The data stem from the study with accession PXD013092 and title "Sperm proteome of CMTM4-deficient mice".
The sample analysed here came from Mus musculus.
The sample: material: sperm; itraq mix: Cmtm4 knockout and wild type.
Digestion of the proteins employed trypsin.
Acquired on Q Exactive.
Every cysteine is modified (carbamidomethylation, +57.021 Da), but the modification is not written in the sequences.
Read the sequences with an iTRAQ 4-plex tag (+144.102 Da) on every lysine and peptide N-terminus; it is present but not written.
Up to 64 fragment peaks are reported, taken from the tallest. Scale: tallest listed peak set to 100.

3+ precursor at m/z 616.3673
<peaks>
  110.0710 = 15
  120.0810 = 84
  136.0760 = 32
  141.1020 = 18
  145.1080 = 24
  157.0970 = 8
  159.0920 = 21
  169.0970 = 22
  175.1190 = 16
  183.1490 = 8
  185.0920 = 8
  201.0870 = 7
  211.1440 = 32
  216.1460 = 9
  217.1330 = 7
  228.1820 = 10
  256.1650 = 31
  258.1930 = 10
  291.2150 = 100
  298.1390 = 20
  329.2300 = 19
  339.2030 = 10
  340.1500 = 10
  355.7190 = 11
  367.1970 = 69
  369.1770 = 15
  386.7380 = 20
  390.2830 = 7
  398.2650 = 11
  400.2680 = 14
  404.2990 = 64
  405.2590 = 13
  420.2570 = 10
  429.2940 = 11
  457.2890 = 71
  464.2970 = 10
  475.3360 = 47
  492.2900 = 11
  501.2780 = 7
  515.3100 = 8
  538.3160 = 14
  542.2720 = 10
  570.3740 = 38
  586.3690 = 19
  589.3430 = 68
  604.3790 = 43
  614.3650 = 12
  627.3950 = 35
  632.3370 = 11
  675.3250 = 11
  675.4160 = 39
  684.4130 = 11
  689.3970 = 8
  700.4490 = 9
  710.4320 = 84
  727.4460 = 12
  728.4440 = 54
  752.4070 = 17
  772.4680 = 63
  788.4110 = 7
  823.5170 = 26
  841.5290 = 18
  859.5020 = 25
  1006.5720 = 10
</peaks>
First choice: ALQLGTLFSPAEALK, 99%
Elemental formula: C80[13C]6H143N19[15N]2O23; Error: -0.4 ppm; Share of listed intensity explained: 64%; Cleavages seen: 14 of 14; Neutral mass: 1846.080 Da; Order not fixed by the main ion series: none
Matched peaks: 291.22: y1; 404.30: y2; 475.34: y3; 604.38: y4; 675.42: y5; 772.47: y6; 386.74: y6 2+; 859.50: y7; 1006.57: y8; 216.15: b1; 329.23: b2; 457.29: b3; 570.37: b4; 627.40: b5; 728.44: b6; 841.53: b7; 586.37: y4-H2O; 710.43: b6-H2O; 823.52: b7-H2O; 429.29: a3; 700.45: a6; 141.10: int. PA-CO; 157.10: int. SP-CO; 169.10: int. PA; 185.09: int. SP; 201.09: int. AE; 298.14: int. PAE; 369.18: int. PAEA; 120.08: imm. F; 145.11: tag ion